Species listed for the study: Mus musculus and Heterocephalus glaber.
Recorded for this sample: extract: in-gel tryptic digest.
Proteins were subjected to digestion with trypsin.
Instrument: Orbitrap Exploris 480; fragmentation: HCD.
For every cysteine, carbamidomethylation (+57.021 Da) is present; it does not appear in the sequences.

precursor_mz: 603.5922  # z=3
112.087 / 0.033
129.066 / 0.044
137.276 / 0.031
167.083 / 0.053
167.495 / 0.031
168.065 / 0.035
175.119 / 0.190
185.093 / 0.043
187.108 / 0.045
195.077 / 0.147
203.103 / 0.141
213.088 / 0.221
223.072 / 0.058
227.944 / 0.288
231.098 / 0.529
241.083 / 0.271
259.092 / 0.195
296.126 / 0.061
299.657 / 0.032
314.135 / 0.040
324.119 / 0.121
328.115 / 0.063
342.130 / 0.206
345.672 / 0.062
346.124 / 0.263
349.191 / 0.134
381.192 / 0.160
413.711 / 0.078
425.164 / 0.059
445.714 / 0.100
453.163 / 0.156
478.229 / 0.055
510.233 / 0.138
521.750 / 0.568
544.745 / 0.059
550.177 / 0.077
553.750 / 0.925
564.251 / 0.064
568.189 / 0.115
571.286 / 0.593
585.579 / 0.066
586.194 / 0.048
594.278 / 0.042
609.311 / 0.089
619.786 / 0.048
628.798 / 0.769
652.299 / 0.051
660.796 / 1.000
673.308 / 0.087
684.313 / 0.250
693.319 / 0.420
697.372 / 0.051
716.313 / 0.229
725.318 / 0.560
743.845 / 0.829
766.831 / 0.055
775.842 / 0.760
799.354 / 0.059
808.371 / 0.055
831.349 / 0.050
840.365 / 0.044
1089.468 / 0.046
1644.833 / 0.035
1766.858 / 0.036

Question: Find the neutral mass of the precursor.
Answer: Take the m/z, subtract 1.00728, multiply what remains by 3, and you get 1807.755 Da.

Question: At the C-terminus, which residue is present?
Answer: That is arginine (R).

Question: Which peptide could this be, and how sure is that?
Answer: EETEDVSEEAPM(+15.99)RDR (near certain)

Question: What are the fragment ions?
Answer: 175.119 y1, 345.672 y5^2, 381.192 y6^2, 445.714 y7^2, 510.233 y8^2, 553.750 y9^2, 660.796 y11^2, 725.318 y12^2, 775.842 y13^2, 840.365 y14^2, 259.092 b2, 673.308 y5-NH3, 697.372 y6-CH4SO, 349.191 y6-CH4SO^2, 413.711 y7-CH4SO^2, 1089.468 y9-NH3, 521.750 y9-CH4SO^2, 544.745 y9-H2O^2, 594.278 y10-H2O^2, 628.798 y11-CH4SO^2, 693.319 y12-CH4SO^2, 716.313 y12-H2O^2, 743.845 y13-CH4SO^2, 766.831 y13-H2O^2, 808.371 y14-CH4SO^2, 241.083 b2-H2O, 342.130 b3-H2O, 586.194 b5-H2O, 231.098 a2, 187.108 int. VS, 328.115 int. TED-H2O, 346.124 int. TED, 112.087 R-NH3 immonium